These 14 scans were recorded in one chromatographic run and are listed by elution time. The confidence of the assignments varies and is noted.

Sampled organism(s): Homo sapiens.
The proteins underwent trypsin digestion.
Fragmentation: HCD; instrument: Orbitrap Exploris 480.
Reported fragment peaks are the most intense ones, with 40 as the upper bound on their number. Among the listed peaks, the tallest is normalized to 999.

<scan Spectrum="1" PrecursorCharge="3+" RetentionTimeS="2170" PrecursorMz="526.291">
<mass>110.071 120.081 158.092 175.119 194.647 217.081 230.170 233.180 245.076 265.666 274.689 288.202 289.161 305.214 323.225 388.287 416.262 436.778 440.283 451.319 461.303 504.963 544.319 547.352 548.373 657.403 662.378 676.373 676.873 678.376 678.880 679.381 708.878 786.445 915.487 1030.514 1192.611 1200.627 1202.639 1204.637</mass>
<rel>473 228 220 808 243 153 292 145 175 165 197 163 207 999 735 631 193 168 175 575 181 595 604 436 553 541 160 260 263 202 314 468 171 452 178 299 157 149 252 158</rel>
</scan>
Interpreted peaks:
  175.119 y1
  288.202 y2
  416.262 y3
  544.319 y4
  657.403 y5
  786.445 y6
  915.487 y7
  1030.514 y8
  547.352 b2
  662.378 b3
  158.092 y1-NH3
  265.666 b2-NH3(2+)
  305.214 tag ion
Proposed peptide: NK[TMTpro]DEEIQQLR
Assignment confidence: 99%
Alternatives: none found
PTMs: a TMTpro tag on K2

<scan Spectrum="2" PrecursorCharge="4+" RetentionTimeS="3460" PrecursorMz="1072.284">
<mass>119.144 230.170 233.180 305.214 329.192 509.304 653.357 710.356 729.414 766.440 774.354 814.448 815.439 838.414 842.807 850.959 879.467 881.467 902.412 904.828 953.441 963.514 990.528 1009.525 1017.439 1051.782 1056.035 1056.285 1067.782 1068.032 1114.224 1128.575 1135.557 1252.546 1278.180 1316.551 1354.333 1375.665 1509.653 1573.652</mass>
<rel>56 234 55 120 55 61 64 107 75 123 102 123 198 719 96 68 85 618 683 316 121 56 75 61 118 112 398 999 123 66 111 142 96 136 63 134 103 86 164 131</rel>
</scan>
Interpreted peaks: no ion series assigned
Proposed peptide: not identified

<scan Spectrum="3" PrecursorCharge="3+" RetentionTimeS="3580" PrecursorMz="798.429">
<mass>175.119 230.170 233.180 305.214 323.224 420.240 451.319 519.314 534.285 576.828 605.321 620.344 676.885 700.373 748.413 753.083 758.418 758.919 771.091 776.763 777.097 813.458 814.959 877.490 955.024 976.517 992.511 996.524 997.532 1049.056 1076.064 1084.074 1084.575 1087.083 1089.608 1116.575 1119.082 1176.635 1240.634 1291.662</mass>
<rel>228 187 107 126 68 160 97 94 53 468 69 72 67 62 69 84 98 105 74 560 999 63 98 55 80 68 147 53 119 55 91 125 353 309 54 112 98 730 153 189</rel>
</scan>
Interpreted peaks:
  175.119 y1
  1240.634 y10
  420.240 b1
  534.285 b2
  605.321 b3
  519.314 b4(2+)
  576.828 b5(2+)
  620.344 b6(2+)
  676.885 b7(2+)
  758.418 b8(2+)
  814.959 b9(2+)
  700.373 y6-CH4SO
  813.458 y7-CH4SO
  976.517 y8-CH4SO
  1089.608 y9-CH4SO
  1176.635 y10-CH4SO
  1291.662 y11-CH4SO
  776.763 prec-CH4SO(3+)
  305.214 tag ion
  758.919 b8(2+) 13C
  777.097 prec-CH4SO(3+) 13C
Proposed peptide: [TMTpro]-DNAK[TMTpro]N[Deamidated]SLYLQM[Oxidation]NSLR with an M+1 precursor
Assignment confidence: 90%
Alternatives: none found
PTMs: a TMTpro tag on the N-terminus, a TMTpro tag on K4, deamidation on N5 and oxidation on M11

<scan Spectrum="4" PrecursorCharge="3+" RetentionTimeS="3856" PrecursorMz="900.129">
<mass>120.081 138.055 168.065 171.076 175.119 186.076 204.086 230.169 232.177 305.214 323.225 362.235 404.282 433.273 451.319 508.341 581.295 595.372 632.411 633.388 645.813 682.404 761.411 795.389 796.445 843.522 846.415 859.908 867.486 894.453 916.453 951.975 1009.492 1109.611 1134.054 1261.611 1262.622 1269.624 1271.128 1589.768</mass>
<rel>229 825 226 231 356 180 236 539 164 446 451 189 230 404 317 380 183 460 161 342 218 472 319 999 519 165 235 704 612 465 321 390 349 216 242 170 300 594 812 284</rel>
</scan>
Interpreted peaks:
  451.319 y1
  508.341 y2
  595.372 y3
  682.404 y4
  796.445 y5
  867.486 y6
  1109.611 y8
  433.273 b1
  761.411 b4
  581.295 b7(2+)
  645.813 b8(2+)
  1589.768 b11
  795.389 b11(2+)
  859.908 b12(2+)
  916.453 b13(2+)
  951.975 b14(2+)
  894.453 prec-NH3(3+)
  305.214 tag ion
Proposed peptide: [TMTpro]-QAQQ[Deamidated]ERDELADEIANSSGK[TMTpro]
Assignment confidence: 60%
Alternatives: [TMTpro]-QAQ[Deamidated]QERDELADEIANSSGK[TMTpro] - 35%
These differ only in where the modification sits.

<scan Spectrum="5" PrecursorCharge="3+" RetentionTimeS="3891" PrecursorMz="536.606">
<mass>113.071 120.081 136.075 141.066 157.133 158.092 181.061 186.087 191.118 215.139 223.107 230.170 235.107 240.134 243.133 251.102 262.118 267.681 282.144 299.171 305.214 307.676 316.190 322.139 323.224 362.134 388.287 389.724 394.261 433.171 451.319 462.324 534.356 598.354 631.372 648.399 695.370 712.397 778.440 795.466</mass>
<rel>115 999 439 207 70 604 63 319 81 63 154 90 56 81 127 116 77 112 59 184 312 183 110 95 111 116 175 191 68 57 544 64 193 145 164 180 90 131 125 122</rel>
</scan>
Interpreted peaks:
  451.319 y1
  598.354 y2
  712.397 y3
  186.087 b2
  299.171 b3
  534.356 y2-CH4SO
  648.399 y3-CH4SO
  695.370 y3-NH3
  795.466 y4-CH4SO
  282.144 b3-NH3
  158.092 a2
  215.139 int LE-CO
  223.107 int SY-CO
  235.107 int YA
  243.133 int LE
  251.102 int SY
  262.118 int FN
  322.139 int SYA
  120.081 imm. F
  136.075 imm. Y
  305.214 tag ion
Proposed peptide: NALESYAFNM[Oxidation]K[TMTpro]
Assignment confidence: 99%
Alternatives: none found
PTMs: oxidation on M10 and a TMTpro tag on K11

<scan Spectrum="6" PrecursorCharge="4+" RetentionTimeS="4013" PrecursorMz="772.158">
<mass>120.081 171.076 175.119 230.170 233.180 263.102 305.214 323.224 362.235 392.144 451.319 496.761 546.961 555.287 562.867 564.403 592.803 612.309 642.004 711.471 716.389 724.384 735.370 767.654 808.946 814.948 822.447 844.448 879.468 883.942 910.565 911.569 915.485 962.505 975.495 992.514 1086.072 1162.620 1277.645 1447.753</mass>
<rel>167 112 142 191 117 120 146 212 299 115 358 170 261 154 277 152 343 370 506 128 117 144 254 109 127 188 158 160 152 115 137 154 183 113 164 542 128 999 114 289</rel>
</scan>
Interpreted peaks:
  175.119 y1
  555.287 y5
  612.309 y6
  822.447 y8
  879.468 y9
  992.514 y10
  496.761 y10(2+)
  362.235 b1
  844.448 b22(3+)
  975.495 y10-NH3
  1447.753 b26-NH3(2+)
  767.654 prec-H2O(4+)
  305.214 tag ion
Proposed peptide: [TMTpro]-GPVGPSGPPGK[TMTpro]DGTSGHP[Oxidation]GPIGP[Oxidation]P[Oxidation]GPR
Assignment confidence: 20%
Alternatives: [TMTpro]-GPVGPSGPPGK[TMTpro]DGTSGHP[Oxidation]GPIGPP[Oxidation]GP[Oxidation]R - 20%
These differ only in where the modification sits.

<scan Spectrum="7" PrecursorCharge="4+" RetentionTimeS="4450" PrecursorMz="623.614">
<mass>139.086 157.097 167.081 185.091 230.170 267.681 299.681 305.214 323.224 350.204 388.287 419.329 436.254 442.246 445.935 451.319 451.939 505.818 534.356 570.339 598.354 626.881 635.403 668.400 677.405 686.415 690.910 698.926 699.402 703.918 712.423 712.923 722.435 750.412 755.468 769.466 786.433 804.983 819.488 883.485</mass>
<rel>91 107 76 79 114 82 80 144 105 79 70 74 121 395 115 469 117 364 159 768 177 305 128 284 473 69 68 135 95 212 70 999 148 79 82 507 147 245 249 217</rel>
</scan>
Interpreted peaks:
  451.319 y1
  598.354 y2
  299.681 y2(2+)
  699.402 y3
  350.204 y3(2+)
  786.433 y4
  883.485 y5
  442.246 y5(2+)
  436.254 b1
  570.339 b4(2+)
  626.881 b5(2+)
  677.405 b6(2+)
  712.923 b7(2+)
  769.466 b8(2+)
  804.983 b9(2+)
  534.356 y2-CH4SO
  267.681 y2-CH4SO(2+)
  635.403 y3-CH4SO
  722.435 y4-CH4SO
  819.488 y5-CH4SO
  668.400 b6-H2O(2+)
  703.918 b7-H2O(2+)
  157.097 int PS-CO
  167.081 int PS-H2O
  185.091 int PS
  305.214 tag ion
Proposed peptide: [TMTpro]-MQK[TMTpro]E[Methyl]ITALAPSTM[Oxidation]K[TMTpro]
Assignment confidence: 65%
Alternatives: none found

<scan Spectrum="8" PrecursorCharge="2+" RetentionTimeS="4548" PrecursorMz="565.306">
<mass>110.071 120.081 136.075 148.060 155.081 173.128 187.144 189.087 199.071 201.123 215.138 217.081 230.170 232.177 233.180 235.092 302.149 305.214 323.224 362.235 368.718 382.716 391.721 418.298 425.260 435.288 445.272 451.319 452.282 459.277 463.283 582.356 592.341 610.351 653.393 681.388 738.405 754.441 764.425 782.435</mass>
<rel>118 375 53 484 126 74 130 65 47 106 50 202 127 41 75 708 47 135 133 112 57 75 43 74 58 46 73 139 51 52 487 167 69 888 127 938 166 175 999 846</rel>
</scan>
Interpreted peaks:
  148.060 y1
  235.092 y2
  362.235 b1
  463.283 b2
  610.351 b3
  681.388 b4
  782.435 b5
  217.081 y2-H2O
  445.272 b2-H2O
  592.341 b3-H2O
  764.425 b5-H2O
  435.288 a2
  582.356 a3
  653.393 a4
  754.441 a5
  173.128 int LS-CO
  187.144 int TL-CO
  201.123 int LS
  215.138 int TL
  120.081 imm. F
  305.214 tag ion
Proposed peptide: [TMTpro]-GTFATLSE
Assignment confidence: 99%
Alternatives: none found
PTMs: a TMTpro tag on the N-terminus; Cleavage: one end was not made by the enzyme

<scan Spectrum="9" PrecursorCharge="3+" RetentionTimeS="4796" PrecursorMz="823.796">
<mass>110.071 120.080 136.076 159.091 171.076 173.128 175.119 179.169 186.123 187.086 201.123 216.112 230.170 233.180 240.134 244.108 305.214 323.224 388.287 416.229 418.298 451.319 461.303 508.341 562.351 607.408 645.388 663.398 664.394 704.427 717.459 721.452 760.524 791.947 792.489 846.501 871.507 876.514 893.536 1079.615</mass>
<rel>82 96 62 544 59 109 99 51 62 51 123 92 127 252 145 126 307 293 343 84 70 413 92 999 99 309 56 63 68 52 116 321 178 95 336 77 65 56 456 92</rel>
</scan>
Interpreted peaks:
  451.319 y1
  508.341 y2
  607.408 y3
  721.452 y4
  792.489 y5
  893.536 y6
  1079.615 y7
  871.507 y10(2+)
  201.123 b2
  704.427 y4-NH3
  876.514 y6-NH3
  240.134 b3-H2O
  173.128 a2
  216.112 int GW-CO
  244.108 int GW
  562.351 int K[TMTpro]E
  645.388 int K[TMTpro]ET-H2O
  663.398 int K[TMTpro]ET
  717.459 int GNLK[TMTpro]
  159.091 imm. W
  305.214 tag ion
Proposed peptide: VTGWGNLK[TMTpro]ETWTANVGK[TMTpro]
Assignment confidence: 99%
Alternatives: none found
PTMs: a TMTpro tag on K8 and a TMTpro tag on K17

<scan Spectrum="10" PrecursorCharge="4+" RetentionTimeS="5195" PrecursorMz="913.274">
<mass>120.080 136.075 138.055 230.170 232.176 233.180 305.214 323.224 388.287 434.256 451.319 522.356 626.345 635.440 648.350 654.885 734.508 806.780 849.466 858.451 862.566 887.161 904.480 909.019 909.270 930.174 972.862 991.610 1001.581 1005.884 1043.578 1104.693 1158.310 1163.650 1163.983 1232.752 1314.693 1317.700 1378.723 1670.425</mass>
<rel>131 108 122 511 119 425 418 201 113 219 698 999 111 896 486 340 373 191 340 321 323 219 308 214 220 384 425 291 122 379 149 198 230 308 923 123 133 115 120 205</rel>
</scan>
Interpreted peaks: no ion series assigned
Proposed peptide: unknown

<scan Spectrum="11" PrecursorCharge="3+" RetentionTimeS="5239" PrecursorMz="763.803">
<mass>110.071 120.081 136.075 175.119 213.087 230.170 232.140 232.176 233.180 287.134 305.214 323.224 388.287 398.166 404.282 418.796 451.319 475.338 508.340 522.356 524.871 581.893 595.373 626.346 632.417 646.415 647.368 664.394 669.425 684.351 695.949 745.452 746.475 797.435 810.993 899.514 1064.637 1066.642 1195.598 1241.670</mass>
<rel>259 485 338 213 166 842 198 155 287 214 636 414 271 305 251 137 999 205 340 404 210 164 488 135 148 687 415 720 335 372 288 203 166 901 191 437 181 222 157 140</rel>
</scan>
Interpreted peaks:
  451.319 y1
  522.356 y2
  669.425 y3
  899.514 y5
  1241.670 y8
  404.282 b1
  418.796 b2(2+)
  475.338 b3(2+)
  524.871 b4(2+)
  581.893 b5(2+)
  646.415 b6(2+)
  695.949 b7(2+)
  746.475 b8(2+)
  810.993 b9(2+)
  120.081 imm. F
  305.214 tag ion
Proposed peptide: [TMTpro]-VK[TMTpro]LVNEVTEFAK[TMTpro]
Assignment confidence: 99%
Alternatives: none found
PTMs: a TMTpro tag on the N-terminus, a TMTpro tag on K2 and a TMTpro tag on K12; Cleavage: one end was not made by the enzyme

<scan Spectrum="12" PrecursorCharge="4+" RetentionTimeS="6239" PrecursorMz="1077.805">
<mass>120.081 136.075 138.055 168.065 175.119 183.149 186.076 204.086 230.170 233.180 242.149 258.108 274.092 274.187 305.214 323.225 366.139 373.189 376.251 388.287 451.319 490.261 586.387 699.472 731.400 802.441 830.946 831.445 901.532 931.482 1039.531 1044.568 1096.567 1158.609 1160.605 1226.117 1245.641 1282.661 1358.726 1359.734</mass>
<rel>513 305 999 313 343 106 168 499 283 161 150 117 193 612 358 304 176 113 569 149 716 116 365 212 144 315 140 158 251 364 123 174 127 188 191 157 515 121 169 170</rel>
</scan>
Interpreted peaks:
  175.119 y1
  274.187 y2
  490.261 y4
  731.400 y6
  802.441 y7
  931.482 y8
  1044.568 y9
  1158.609 y10
  1245.641 y11
  1358.726 y12
  136.075 imm. Y
  305.214 tag ion
  1359.734 y12 13C
Proposed peptide: [TMTpro]-SLEDTK[TMTpro]N[Deamidated]RYC[Carbamidomethyl]GQLQM[Oxidation]IQEQISNLEAQITDVR with an M+2 precursor
Assignment confidence: 35%
Alternatives: [TMTpro]-SLEDTK[TMTpro]NRYC[Carbamidomethyl]GQLQM[Oxidation]IQEQISNLEAQITDVR with an M+3 precursor - 15%; [TMTpro]-SLEDTK[TMTpro]NRYC[Carbamidomethyl]GQLQ[Deamidated]M[Oxidation]IQEQISNLEAQITDVR with an M+2 precursor - 10%; [TMTpro]-SLEDTK[TMTpro]NRYC[Carbamidomethyl]GQLQM[Oxidation]IQ[Deamidated]EQISNLEAQITDVR with an M+2 precursor - 10%
A deamidated peptide is hard to tell from a heavier isotope of the unmodified one.

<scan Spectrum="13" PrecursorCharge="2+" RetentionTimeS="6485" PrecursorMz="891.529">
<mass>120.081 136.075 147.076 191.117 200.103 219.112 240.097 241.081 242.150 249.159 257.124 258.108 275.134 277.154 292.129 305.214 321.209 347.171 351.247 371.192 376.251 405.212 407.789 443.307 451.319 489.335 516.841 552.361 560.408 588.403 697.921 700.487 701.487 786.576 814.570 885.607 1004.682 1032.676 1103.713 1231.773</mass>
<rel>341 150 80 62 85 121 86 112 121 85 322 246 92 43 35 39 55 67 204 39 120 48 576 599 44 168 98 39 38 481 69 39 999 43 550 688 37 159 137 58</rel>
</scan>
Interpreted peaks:
  147.076 y1
  275.134 y2
  376.251 b1
  489.335 b2
  588.403 b3
  701.487 b4
  814.570 b5
  885.607 b6
  1032.676 b7
  1103.713 b8
  1231.773 b9
  257.124 y2-H2O
  258.108 y2-NH3
  371.192 y3-NH3
  560.408 a3
  786.576 a5
  1004.682 a7
  191.117 int AF-CO
  200.103 int AQ
  219.112 int AF
  242.150 int LQ
  249.159 int YL-CO
  277.154 int YL
  292.129 int QY
  347.171 int FAQ
  405.212 int QYL
  120.081 imm. F
  136.075 imm. Y
  305.214 tag ion
Proposed peptide: [TMTpro]-ALVLIAFAQYLQQ
Assignment confidence: 99%
Alternatives: none found
PTMs: a TMTpro tag on the N-terminus; Cleavage: one end was not made by the enzyme

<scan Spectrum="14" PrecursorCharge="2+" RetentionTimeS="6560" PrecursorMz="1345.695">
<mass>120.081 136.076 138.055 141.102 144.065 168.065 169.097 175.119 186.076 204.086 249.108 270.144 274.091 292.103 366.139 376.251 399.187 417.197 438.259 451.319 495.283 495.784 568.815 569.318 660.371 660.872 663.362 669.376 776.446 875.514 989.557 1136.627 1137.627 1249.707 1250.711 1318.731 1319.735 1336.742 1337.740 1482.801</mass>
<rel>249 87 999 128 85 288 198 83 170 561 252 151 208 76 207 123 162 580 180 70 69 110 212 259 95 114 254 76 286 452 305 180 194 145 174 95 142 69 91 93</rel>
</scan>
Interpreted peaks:
  249.108 y2
  417.197 y4
  376.251 b1
  663.362 b4
  776.446 b5
  875.514 b6
  989.557 b7
  1136.627 b8
  1249.707 b9
  1336.742 b10
  399.187 y4-H2O
  1318.731 b10-H2O
  141.102 int PA-CO
  169.097 int PA
  270.144 int PAT
  120.081 imm. F
  136.076 imm. Y
  1137.627 b8 13C
  1250.711 b9 13C
  1319.735 b10-H2O 13C
  1337.740 b10 13C
Proposed peptide: [TMTpro]-AGTELVNFLSYFVELGTQPATQ[Deamidated]
Assignment confidence: 90%
Alternatives: none found
PTMs: a TMTpro tag on the N-terminus and deamidation on Q22